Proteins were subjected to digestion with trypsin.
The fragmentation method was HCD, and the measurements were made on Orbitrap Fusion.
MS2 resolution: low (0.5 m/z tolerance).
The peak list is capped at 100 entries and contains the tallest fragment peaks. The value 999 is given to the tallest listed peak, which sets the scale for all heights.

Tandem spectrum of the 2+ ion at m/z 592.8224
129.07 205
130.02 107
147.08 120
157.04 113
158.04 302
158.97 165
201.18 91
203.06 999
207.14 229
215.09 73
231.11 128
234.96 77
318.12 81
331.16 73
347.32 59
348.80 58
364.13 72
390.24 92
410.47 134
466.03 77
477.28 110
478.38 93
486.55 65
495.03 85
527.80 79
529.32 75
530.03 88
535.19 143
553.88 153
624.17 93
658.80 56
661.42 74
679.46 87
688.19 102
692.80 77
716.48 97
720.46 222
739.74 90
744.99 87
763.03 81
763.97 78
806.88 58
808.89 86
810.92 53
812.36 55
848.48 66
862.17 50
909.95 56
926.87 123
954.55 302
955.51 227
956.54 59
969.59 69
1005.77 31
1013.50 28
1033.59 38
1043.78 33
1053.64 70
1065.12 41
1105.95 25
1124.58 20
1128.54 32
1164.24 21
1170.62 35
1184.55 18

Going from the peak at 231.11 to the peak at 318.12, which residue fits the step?
gap=87.01; residue=serine (S); residue mass=87.03

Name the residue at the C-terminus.
That is lysine (K).

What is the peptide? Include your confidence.
#1 MVSFELFLAK (prob. 0.99)

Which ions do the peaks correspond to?
m/z 129.07: y1-H2O
m/z 147.08: y1
m/z 201.18: y2-NH3
m/z 203.06: a2
m/z 231.11: b2
m/z 318.12: b3
m/z 331.16: y3
m/z 720.46: y6
m/z 954.55: y8
m/z 955.51: y8 13C
m/z 1053.64: y9

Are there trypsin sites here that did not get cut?
None.

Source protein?
Spermatogenesis-associated protein 2 (Spata2, Q8K004), residues 155 to 164; it is shared, with other genes numbering 1.

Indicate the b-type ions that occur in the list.
b2 and b3.

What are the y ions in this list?
y1, y3, y6, y8 and y9.